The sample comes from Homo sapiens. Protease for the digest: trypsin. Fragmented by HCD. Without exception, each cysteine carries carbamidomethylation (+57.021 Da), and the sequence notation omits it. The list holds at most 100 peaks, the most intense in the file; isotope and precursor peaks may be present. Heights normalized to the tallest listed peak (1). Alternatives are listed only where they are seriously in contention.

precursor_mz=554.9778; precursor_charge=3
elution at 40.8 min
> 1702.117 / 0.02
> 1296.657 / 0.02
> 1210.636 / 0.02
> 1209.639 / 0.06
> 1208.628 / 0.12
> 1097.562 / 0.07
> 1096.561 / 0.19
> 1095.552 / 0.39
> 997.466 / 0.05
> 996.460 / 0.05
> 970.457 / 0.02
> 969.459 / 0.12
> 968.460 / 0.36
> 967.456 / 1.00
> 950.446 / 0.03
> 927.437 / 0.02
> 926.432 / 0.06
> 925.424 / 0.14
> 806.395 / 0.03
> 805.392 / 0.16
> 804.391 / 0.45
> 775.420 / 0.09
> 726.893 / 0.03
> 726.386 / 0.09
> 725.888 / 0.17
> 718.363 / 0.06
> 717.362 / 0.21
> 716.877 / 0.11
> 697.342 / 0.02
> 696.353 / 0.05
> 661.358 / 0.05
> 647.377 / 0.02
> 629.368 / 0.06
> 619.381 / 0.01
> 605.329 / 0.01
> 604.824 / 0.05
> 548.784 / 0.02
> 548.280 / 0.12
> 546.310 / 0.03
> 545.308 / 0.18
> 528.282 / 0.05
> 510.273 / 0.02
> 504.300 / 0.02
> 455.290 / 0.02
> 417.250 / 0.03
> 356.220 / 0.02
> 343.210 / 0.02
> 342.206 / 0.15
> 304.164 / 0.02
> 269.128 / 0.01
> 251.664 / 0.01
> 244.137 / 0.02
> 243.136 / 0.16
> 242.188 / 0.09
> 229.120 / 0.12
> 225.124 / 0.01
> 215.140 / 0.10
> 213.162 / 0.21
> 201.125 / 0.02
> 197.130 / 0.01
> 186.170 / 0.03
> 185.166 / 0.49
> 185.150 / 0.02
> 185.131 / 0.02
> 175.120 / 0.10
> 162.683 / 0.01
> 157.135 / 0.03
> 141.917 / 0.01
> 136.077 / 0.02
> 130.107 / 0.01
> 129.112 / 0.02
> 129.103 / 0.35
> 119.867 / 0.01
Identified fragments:
imm(Y): 136.077
y1: 175.120
a2: 185.166
a2 isotope: 186.170
internal VE-CO: 201.125
b2: 213.162
internal EL-CO: 215.140
internal EL-H2O: 225.124
internal VE: 229.120
internal LK: 242.188
internal EL: 243.136
internal EL isotope: 244.137
y2: 304.164
b3: 342.206
b3 isotope: 343.210
internal ELL: 356.220
y3: 417.250
b4: 455.290
y4-NH3: 528.282
y4: 545.308
y4 isotope: 546.310
y9^2: 548.280
y9^2 isotope: 548.784
y10^2: 604.824
y10^2 isotope: 605.329
y12-H2O^2: 716.877
y6: 717.362
y6 isotope: 718.363
y12^2: 725.888
y12^2 isotope: 726.386
y12^2 2nd isotope: 726.893
y13^2: 775.420
y7: 804.391
y7 isotope: 805.392
y7 2nd isotope: 806.395
y8: 967.456
y8 isotope: 968.460
y8 2nd isotope: 969.459
y8 3rd isotope: 970.457
y9: 1095.552
y9 isotope: 1096.561
y9 2nd isotope: 1097.562
y10: 1208.628
y10 isotope: 1209.639
y10 2nd isotope: 1210.636
Candidates:
1) IVELLKYSGDQLER, probability 99%
Modifications: none | Source protein: Apoptosis facilitator Bcl-2-like protein 14 (BCL2L14, Q9BZR8) | Protein positions: 212-225 | Order not fixed by the main ion series: G9-D10